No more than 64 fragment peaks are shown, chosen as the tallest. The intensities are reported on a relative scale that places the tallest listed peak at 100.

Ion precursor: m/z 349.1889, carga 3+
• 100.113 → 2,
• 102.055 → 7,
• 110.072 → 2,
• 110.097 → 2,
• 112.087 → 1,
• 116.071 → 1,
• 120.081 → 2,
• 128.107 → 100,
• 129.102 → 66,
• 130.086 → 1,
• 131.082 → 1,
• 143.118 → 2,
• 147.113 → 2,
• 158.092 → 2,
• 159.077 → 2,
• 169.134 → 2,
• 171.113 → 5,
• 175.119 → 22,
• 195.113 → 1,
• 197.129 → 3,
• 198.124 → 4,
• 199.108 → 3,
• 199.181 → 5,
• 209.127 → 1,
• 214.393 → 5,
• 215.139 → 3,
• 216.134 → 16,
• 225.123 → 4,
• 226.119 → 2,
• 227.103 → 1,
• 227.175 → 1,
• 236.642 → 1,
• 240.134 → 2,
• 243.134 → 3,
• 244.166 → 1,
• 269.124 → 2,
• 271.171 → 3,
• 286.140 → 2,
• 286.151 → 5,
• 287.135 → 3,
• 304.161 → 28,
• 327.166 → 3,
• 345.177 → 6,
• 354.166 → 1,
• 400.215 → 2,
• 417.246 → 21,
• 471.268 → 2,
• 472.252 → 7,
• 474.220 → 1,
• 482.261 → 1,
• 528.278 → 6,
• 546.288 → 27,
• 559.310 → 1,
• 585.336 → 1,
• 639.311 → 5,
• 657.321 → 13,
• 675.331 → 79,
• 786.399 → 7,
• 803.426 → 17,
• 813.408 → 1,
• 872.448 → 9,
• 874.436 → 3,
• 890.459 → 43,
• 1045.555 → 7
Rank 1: [Acetyl]-LSKEEIER (80%)
Precursor neutral mass: 1044.545 Da
Assignments: E immonium 102.055, R-NH3 immonium 112.087, a1 128.107, y1-NH3 158.092, y1 175.119, int SK-H2O 198.124, y3++ 209.127, a2 215.139, int SK 216.134, b2-H2O 225.123, b2 243.134, y2-H2O 286.151, y2-NH3 287.135, y2 304.161, int SKE-H2O 327.166, int SKE 345.177, y3-NH3 400.215, y3 417.246, int SKEE 474.220, b4-H2O 482.261, y4-H2O 528.278, y4 546.288, y5-H2O 657.321, y5 675.331, y6-NH3 786.399, y6 803.426, y7-H2O 872.448, y7 890.459, precursor 1045.555

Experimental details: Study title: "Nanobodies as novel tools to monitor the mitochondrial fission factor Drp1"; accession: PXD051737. Organism(s): Homo sapiens. The digesting enzyme was trypsin. Data acquired on Q Exactive HF. Fragment peaks have been charge-reduced to 1+ wherever their charge could be determined.